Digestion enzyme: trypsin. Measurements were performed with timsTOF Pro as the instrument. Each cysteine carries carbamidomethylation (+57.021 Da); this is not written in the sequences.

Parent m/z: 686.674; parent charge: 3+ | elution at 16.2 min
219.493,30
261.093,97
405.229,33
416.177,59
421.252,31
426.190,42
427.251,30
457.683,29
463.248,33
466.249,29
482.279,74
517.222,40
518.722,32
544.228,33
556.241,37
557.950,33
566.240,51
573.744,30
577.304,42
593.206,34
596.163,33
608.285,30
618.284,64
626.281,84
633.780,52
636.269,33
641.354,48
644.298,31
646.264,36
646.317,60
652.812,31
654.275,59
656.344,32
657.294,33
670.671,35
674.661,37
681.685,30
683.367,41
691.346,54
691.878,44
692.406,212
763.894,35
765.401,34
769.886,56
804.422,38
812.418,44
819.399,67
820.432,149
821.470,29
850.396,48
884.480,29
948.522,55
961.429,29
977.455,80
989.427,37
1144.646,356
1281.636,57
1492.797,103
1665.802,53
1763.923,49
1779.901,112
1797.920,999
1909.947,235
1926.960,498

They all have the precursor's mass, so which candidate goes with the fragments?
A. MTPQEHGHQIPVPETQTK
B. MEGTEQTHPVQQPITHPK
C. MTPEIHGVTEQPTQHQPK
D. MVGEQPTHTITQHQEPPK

Answer: B (MEGTEQTHPVQQPITHPK). Matching the b and y ions to the spectrum gives 1 for A, 10 for B, 1 for C and 1 for D.

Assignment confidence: high
Peaks accounted for: 1797.920 y16 | 1926.960 y17 | 1144.646 y10 | 1909.947 y17-17 | 692.406 y6 | 820.432 y14(2+) | 1779.901 y16-18 | 1492.797 y13-18 | 261.093 b2 | 416.177 internal-GTEQ | 948.522 y8 | 641.354 y11(2+) | 691.878 y12(2+) | 683.367 y12-17(2+) | 466.249 y8-17(2+) | 457.683 b8(2+)